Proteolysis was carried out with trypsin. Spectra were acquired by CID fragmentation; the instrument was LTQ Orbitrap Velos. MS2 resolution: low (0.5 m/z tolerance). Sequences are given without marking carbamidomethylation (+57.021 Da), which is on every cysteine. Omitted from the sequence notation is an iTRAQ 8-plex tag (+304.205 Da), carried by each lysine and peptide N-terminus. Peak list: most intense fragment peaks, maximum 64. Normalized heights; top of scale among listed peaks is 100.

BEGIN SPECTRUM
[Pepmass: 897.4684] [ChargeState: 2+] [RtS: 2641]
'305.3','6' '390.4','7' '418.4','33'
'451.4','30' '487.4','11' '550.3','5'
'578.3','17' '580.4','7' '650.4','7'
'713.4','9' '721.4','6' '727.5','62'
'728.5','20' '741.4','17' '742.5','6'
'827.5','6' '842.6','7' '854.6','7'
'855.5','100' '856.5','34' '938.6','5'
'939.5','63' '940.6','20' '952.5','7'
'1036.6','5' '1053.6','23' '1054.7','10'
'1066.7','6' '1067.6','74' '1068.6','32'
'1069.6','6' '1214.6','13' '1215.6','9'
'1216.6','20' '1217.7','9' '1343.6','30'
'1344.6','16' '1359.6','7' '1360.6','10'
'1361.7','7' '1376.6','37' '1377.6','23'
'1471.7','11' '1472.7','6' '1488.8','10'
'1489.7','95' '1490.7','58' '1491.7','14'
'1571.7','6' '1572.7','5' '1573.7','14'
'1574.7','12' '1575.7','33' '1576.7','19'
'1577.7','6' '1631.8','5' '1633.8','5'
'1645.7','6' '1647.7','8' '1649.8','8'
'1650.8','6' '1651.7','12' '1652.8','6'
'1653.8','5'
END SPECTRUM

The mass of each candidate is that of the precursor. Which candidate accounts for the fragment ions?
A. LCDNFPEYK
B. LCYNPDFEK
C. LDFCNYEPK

Answer: B (LCYNPDFEK).

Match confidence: 0.99
Fragment assignments: 451.4 (y1), 580.4 (y2), 727.5 (y3), 842.6 (y4), 939.5 (y5), 1053.6 (y6), 1216.6 (y7), 1376.6 (y8), 418.4 (b1), 578.3 (b2), 741.4 (b3), 855.5 (b4), 952.5 (b5), 1067.6 (b6), 1214.6 (b7), 1343.6 (b8), 1036.6 (y6-NH3), 1359.6 (y8-NH3), 390.4 (a1), 550.3 (a2), 713.4 (a3), 827.5 (a4), 728.5 (y3 13C), 742.5 (b3 13C), 856.5 (b4 13C), 940.6 (y5 13C), 1054.7 (y6 13C), 1068.6 (b6 13C), 1215.6 (b7 13C), 1217.7 (y7 13C), 1344.6 (b8 13C), 1377.6 (y8 13C)